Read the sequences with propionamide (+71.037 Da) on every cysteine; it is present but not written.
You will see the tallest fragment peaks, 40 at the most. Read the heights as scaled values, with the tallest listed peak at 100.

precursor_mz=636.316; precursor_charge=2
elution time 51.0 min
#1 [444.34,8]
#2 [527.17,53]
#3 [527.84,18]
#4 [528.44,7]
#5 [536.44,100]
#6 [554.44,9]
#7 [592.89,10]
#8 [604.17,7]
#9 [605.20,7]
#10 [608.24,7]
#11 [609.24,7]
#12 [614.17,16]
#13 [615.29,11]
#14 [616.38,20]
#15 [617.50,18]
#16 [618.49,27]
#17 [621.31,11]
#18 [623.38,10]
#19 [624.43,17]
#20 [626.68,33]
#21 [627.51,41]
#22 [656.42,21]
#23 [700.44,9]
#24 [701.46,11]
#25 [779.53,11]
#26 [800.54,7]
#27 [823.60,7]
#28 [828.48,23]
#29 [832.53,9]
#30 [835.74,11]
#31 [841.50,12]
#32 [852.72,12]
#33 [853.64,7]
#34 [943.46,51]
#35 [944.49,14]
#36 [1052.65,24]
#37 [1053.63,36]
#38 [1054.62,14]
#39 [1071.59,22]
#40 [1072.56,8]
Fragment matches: y5 (656.42); y7 +GD (828.48); y8 +D (943.46); y9 +K (1071.59); y9²⁺ (536.44); y10²⁺ +I (592.89); b4 (444.34); b6 +GD (616.38); precursor-H2O²⁺ (627.51); y8 isotope (944.49); y9 isotope (1072.56)
Rank 1: SIKDGDFFTNK [0.99]
Modified residues: none
Molecular formula: C57H86N14O19
Theoretical neutral mass: 1270.6194 Da
Source protein: 2,3-bisphosphoglycerate-independent phosphoglycerate mutase (gpmI, Q181T7)
Residues: 85-95
Protein's organism: Clostridioides difficile
Observed mass: 1270.617 Da
Residues whose order the peaks leave open: G5-D6, F7-K11

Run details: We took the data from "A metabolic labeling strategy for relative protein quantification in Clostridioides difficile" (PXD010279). Sample organism: Clostridioides difficile 630. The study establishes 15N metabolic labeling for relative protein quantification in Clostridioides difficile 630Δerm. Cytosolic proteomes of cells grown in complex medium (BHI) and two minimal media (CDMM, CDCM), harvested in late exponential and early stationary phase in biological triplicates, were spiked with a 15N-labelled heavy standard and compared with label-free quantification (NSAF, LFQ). Sample details: strain: 630Δerm; material: cells; extract: cytosolic protein fraction; medium: brain heart infusion (BHI) complex medium; time: late exponential phase; internal standard: 15N-labelled cells grown on 15N-CDCM. The proteins had been digested by trypsin. Acquisition: CID on LTQ Orbitrap Velos. Fragment tolerance: 0.5 m/z.